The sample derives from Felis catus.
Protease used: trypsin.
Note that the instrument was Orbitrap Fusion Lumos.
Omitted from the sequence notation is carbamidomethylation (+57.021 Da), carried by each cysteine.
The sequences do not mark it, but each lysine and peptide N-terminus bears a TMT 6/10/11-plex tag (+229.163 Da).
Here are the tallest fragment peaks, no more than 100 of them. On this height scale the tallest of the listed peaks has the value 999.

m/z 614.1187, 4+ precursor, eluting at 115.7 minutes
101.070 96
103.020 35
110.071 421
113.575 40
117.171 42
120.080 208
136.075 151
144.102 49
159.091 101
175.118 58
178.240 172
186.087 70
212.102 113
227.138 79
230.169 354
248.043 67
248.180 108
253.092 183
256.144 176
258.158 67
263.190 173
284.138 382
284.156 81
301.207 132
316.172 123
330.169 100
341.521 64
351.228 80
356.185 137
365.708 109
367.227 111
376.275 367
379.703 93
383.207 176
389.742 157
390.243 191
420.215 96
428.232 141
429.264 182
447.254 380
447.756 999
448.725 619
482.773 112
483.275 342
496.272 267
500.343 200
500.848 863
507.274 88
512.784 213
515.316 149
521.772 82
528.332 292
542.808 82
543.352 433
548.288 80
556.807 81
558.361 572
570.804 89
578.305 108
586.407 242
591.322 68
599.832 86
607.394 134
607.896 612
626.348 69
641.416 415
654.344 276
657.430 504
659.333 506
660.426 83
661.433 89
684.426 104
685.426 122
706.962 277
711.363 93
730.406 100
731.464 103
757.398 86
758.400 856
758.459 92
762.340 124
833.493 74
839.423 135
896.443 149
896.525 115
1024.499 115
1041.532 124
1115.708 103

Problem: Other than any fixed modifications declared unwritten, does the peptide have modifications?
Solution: Yes, report deamidation on N10.

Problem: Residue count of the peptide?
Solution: The peptide has 15 residues.

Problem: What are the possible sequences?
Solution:
1. HEYVPWVVVN(+0.98)GKPLK - high

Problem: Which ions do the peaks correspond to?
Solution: 110.071 imm(H), 136.075 imm(Y), 159.091 imm(W), 230.169 tag ion, 330.169 b3++, 367.227 b1, 376.275 y1, 379.703 b4++, 383.207 int VPW, 428.232 b5++, 496.272 b2, 500.848 y5++, 558.361 y6++, 570.804 b7++, 586.407 y3, 607.896 y7++, 657.430 y8++, 659.333 b3, 706.962 y9++, 730.406 a4, 758.400 b4, 1041.532 b6, 1115.708 y6

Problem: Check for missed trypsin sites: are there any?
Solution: The peptide contains none.

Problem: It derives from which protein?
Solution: Gamma-interferon-inducible lysosomal thiol reductase (IFI30, A0ABI8AEH2), residues 200 to 214.